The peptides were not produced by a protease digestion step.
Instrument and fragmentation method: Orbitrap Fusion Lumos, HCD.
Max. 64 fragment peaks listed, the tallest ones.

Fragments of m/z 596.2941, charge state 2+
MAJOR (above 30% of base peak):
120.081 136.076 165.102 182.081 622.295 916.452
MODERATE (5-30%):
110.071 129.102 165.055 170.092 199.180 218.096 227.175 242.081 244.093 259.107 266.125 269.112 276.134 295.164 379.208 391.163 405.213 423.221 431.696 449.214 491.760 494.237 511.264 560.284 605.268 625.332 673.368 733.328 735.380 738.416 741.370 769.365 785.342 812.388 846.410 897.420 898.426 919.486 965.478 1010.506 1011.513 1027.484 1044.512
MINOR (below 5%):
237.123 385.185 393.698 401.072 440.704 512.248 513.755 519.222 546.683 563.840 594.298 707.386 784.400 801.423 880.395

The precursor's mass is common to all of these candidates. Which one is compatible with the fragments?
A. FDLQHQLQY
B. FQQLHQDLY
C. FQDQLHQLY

C

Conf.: very high
Matched peaks: 120.081 -> imm F; 916.452 -> y7; 182.081 -> y1; 136.076 -> imm Y; 276.134 -> b2; 449.214 -> b7 2+; 560.284 -> y4; 897.420 -> b7; 259.107 -> b2-NH3; 494.237 -> int DQLH; 769.365 -> b6; 1027.484 -> y8-NH3; 266.125 -> int HQ; 110.071 -> imm H; 295.164 -> y2; 1010.506 -> b8; 379.208 -> int QLH; 244.093 -> int QD; 391.163 -> b3; 1044.512 -> y8; 423.221 -> y3; 405.213 -> y3-H2O; 741.370 -> a6; 673.368 -> y5; 519.222 -> b4; 385.185 -> b6 2+; 784.400 -> y6-NH3; 880.395 -> b7-NH3; 801.423 -> y6; 440.704 -> b7-NH3 2+; 513.755 -> y8-H2O 2+